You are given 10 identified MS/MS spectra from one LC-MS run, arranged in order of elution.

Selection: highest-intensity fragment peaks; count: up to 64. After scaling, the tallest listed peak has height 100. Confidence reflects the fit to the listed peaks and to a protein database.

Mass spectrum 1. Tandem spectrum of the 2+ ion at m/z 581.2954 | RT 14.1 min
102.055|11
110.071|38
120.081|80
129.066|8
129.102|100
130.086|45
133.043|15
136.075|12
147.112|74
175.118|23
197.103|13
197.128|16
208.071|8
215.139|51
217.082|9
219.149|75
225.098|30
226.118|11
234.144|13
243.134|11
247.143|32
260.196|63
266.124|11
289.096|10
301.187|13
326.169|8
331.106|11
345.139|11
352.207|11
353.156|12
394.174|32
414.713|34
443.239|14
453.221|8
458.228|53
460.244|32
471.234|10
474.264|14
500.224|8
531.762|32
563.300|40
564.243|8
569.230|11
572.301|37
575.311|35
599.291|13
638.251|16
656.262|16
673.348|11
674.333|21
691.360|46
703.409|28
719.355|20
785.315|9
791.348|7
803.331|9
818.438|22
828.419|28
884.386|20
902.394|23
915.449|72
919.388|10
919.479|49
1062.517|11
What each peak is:
147.112 y1
260.196 y2
563.300 y5
691.360 y6
828.419 y7
414.713 y7^2+
915.449 y8
458.228 y8^2+
1062.517 y9
531.762 y9^2+
247.143 b2
471.234 b4
599.291 b5
902.394 b8
129.102 y1-H2O
130.086 y1-NH3
673.348 y6-H2O
674.333 y6-NH3
453.221 b4-H2O
884.386 b8-H2O
219.149 a2
443.239 a4
197.103 internal-SH-CO
215.139 internal-EL-CO
217.082 internal-SE
225.098 internal-SH
243.134 internal-EL
266.124 internal-HQ
353.156 internal-SHQ
500.224 internal-FSHQ
102.055 imm. E
110.071 imm. H
120.081 imm. F
Matches:
- VFSHQSSELK: 90%
Modifications: none
Chemical formula: C51H80N14O17
Precursor mass error: -5.5 ppm

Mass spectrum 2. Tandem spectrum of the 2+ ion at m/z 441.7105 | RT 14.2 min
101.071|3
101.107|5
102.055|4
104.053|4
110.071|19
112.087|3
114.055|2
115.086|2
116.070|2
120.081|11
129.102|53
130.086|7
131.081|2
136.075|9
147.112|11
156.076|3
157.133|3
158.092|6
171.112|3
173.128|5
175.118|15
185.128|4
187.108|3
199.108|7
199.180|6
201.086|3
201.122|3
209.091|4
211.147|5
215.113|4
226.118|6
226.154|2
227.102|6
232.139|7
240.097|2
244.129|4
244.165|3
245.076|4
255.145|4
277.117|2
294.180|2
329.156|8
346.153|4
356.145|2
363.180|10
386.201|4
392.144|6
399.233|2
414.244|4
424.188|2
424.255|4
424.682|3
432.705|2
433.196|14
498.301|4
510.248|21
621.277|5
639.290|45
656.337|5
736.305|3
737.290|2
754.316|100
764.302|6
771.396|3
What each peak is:
175.118 y1
232.139 y2
363.180 y3
510.248 y4
639.290 y5
754.316 y6
244.129 b2
158.092 y1-NH3
215.113 y2-NH3
346.153 y3-NH3
621.277 y5-H2O
736.305 y6-H2O
737.290 y6-NH3
226.118 b2-H2O
227.102 b2-NH3
356.145 b3-NH3
101.107 a1
432.705 precursor-H2O^2+
433.196 precursor-NH3^2+
245.076 internal-DE
277.117 internal-EF
392.144 internal-DEF
102.055 imm. E
104.053 imm. M
112.087 imm. R-NH3
120.081 imm. F
Matches:
- KDEFMGR: 99%
Modifications: none
Chemical formula: C37H59N11O12S
Precursor mass error: -0.1 ppm

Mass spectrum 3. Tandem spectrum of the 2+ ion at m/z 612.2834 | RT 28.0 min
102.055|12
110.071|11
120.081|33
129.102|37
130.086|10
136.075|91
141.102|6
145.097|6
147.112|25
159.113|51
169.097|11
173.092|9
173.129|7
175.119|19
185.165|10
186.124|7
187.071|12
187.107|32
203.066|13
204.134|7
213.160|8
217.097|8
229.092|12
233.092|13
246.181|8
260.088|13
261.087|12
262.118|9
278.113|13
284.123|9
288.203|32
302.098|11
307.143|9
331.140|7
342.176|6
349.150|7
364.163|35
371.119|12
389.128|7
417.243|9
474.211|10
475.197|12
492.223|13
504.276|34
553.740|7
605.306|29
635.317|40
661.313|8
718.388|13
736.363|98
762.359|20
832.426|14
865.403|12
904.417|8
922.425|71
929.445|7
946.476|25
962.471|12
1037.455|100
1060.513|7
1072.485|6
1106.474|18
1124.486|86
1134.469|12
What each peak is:
175.119 y1
288.203 y2
417.243 y3
504.276 y4
635.317 y5
736.363 y6
865.403 y7
922.425 y8
1037.455 y9
1124.486 y10
187.107 b2
904.417 y8-H2O
1106.474 y10-H2O
553.740 y10-H2O^2+
169.097 b2-H2O
284.123 b3-H2O
159.113 a2
187.071 internal-GE
203.066 internal-SD
233.092 internal-TM
260.088 internal-SDG
302.098 internal-DGE
389.128 internal-SDGE
102.055 imm. E
Matches:
- VSDGETMSELR: 99%
Modifications: none
Chemical formula: C48H82N14O21S
Precursor mass error: +1.9 ppm

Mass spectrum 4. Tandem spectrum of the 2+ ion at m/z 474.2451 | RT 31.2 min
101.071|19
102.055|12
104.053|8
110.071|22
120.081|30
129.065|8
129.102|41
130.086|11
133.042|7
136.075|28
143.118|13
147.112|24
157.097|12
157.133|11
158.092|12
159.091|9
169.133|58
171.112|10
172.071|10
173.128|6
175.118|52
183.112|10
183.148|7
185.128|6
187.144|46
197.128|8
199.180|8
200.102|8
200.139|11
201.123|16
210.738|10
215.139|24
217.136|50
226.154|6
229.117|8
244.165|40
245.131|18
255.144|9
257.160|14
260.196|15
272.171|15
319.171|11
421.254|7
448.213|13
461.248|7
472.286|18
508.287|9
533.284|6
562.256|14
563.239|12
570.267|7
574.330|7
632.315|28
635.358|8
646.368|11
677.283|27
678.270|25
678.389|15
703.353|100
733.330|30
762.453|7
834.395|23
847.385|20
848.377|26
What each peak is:
175.118 y1
272.171 y2
472.286 y4
632.315 y5
703.353 y6
834.395 y7
245.131 b2
158.092 y1-NH3
255.144 y2-NH3
217.136 a2
104.053 imm. M
133.042 imm. C(cam)
Matches:
- LMAC(cam)SLPR: 99%
Modifications: carbamidomethylation on C4
Chemical formula: C39H70N12O11S2
Precursor mass error: +3.0 ppm

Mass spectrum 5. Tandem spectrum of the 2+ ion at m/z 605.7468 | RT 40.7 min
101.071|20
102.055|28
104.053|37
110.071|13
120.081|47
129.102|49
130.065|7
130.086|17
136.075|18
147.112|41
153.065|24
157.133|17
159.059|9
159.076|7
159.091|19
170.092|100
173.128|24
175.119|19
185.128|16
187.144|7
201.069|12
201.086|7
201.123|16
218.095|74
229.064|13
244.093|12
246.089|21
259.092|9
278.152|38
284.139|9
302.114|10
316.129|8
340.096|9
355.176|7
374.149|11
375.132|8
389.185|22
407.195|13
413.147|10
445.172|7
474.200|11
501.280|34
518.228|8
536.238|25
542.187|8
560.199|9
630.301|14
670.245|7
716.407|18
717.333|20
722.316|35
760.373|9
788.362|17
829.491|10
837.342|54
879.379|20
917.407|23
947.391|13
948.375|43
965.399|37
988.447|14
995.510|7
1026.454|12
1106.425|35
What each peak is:
147.112 y1
278.152 y2
407.195 y3
536.238 y4
722.316 y5
837.342 y6
965.399 y7
246.089 b2
374.149 b3
129.102 y1-H2O
130.086 y1-NH3
389.185 y3-H2O
518.228 y4-H2O
947.391 y7-H2O
948.375 y7-NH3
474.200 y7-H2O^2+
229.064 b2-NH3
218.095 a2
244.093 internal-QD
259.092 internal-EE
302.114 internal-DW
316.129 internal-WE
375.132 internal-MQD
445.172 internal-WEE
560.199 internal-DWEE
101.071 imm. Q
102.055 imm. E
104.053 imm. M
159.091 imm. W
Matches:
- NMQDWEEMK: 99%
Modifications: none
Chemical formula: C50H75N13O18S2
Precursor mass error: -0.3 ppm
Probable second peptide in the scan: RPNFDSAEALSKPWAK, 3+, precursor 606.32. Ions: y4 501.280, b5 630.301, y6 716.407, b6 717.333, b7 788.362, y7 829.491, b8 917.407, b9 988.447

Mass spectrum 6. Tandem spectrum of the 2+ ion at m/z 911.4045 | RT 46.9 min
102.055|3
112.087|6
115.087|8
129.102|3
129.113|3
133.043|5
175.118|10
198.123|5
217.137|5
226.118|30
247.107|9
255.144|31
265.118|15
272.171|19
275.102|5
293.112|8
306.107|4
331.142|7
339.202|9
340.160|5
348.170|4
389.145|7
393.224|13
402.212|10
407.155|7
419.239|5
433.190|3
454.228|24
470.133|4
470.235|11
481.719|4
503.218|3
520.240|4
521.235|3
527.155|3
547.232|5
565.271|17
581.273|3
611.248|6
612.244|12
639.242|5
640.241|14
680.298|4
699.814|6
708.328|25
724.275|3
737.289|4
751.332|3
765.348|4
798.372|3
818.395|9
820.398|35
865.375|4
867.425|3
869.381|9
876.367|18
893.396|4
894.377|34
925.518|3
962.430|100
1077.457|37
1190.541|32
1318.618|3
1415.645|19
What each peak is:
175.118 y1
393.224 y3
565.271 y5
680.298 y6
751.332 y7
865.375 y8
433.190 y8^2+
962.430 y9
481.719 y9^2+
1077.457 y10
1190.541 y11
1415.645 y13
708.328 y13^2+
765.348 y14^2+
293.112 b2
407.155 b3
699.814 y13-NH3^2+
275.102 b2-H2O
389.145 b3-H2O
102.055 a1
265.118 a2
198.123 internal-PQ-CO
226.118 internal-PQ
339.202 internal-PQL
340.160 internal-NPQ
454.228 internal-PQLD
112.087 imm. R-NH3
129.113 imm. R
Matches:
- EYNPQLDPNADGDAFR: 99%
Modifications: none
Chemical formula: C78H112N22O29
Precursor mass error: -1.2 ppm

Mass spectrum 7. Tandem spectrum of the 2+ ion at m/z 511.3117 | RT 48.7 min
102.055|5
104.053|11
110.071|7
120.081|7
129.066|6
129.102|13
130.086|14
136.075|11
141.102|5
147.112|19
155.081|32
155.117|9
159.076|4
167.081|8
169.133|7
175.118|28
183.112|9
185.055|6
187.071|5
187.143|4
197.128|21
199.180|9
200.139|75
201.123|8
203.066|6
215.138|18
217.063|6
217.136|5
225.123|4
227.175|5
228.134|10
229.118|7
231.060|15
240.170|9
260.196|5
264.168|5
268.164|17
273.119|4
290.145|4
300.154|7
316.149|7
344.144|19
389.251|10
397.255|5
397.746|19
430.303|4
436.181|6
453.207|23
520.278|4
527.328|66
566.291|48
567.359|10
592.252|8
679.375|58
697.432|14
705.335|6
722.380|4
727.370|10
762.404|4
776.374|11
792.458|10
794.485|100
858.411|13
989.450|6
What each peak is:
175.118 y1
527.328 y5
264.168 y5^2+
697.432 y7
794.485 y8
397.746 y8^2+
228.134 b2
200.139 a2
268.164 internal-IPG
Matches:
- NIPGIPVGVR: 90%
Modifications: none
Chemical formula: C46H80N14O12
Precursor mass error: +0.8 ppm
Probable second peptide in the scan: DDILLYDR, 2+, precursor 511.76. Ions: b2 231.060, y2 290.145, b3 344.144, y3 453.207, y4 566.291, y5 679.375, y6 792.458

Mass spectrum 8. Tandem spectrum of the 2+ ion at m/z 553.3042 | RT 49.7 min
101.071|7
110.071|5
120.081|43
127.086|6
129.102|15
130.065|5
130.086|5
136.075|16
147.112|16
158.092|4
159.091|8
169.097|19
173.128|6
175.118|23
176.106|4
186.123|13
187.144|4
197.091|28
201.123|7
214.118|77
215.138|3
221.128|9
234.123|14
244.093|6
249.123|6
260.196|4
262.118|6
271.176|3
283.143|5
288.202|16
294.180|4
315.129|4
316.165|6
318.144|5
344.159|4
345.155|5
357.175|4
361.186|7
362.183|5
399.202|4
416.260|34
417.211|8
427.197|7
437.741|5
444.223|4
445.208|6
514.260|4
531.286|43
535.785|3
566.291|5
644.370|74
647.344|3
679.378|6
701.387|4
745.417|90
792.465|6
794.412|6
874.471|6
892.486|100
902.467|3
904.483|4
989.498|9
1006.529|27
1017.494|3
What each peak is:
175.118 y1
288.202 y2
416.260 y3
531.286 y4
644.370 y5
745.417 y6
892.486 y7
1006.529 y8
214.118 b2
361.186 b3
158.092 y1-NH3
271.176 y2-NH3
514.260 y4-NH3
874.471 y7-H2O
437.741 y7-H2O^2+
989.498 y8-NH3
197.091 b2-NH3
344.159 b3-NH3
444.223 b4-H2O
445.208 b4-NH3
186.123 a2
187.144 internal-TI-CO
215.138 internal-TI
221.128 internal-FT-CO
234.123 internal-NF-CO
244.093 internal-DQ
249.123 internal-FT
262.118 internal-NF
357.175 internal-IDQ
101.071 imm. Q
120.081 imm. F
Matches:
- VNFTIDQIR: 99%
Modifications: none
Chemical formula: C49H80N14O15
Precursor mass error: +1.0 ppm

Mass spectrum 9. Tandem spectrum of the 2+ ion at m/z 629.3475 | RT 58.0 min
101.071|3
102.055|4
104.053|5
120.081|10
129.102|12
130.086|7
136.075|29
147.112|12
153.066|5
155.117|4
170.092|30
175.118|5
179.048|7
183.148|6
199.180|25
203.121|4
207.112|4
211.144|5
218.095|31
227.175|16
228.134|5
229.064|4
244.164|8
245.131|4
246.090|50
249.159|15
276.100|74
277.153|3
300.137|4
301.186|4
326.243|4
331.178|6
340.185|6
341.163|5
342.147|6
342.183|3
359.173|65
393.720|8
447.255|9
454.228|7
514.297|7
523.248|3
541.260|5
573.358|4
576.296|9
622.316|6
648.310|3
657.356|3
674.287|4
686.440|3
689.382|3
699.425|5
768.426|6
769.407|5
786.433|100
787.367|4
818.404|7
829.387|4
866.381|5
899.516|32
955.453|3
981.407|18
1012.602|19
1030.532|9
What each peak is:
147.112 y1
447.255 y4
576.296 y5
689.382 y6
786.433 y7
393.720 y7^2+
899.516 y8
1012.602 y9
246.090 b2
359.173 b3
129.102 y1-H2O
130.086 y1-NH3
768.426 y7-H2O
769.407 y7-NH3
229.064 b2-NH3
341.163 b3-H2O
342.147 b3-NH3
218.095 a2
331.178 a3
183.148 internal-LP-CO
199.180 internal-LL-CO
211.144 internal-LP
227.175 internal-LL
245.131 internal-ML
340.185 internal-PLE
454.228 internal-PLEN
541.260 internal-PLENS
102.055 imm. E
104.053 imm. M
Matches:
- NMLLPLENSVK: 99%
Modifications: none
Chemical formula: C55H96N14O17S
Precursor mass error: +0.5 ppm

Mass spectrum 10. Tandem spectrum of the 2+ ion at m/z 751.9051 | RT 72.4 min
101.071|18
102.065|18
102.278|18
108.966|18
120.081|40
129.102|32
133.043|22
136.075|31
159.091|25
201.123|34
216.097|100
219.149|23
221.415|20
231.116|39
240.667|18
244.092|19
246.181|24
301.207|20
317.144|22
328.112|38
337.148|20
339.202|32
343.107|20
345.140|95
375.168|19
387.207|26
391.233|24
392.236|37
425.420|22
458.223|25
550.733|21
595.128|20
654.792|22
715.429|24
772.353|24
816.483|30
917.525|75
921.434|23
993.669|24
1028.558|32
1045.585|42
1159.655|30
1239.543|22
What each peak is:
246.181 y2
715.429 y6
816.483 y7
917.525 y8
1045.585 y9
216.097 b2
345.140 b3
458.223 b4
129.102 y1-H2O
1028.558 y9-NH3
328.112 b3-NH3
317.144 a3
101.071 imm. Q
Matches:
- TNELQTTLENLVK: 99%
Modifications: none
Chemical formula: C64H111N17O24
Precursor mass error: -2.1 ppm

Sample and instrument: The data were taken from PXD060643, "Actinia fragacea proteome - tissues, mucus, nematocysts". Biological source: Actinia fragacea. Protease used: trypsin. The instrument was Q Exactive HF.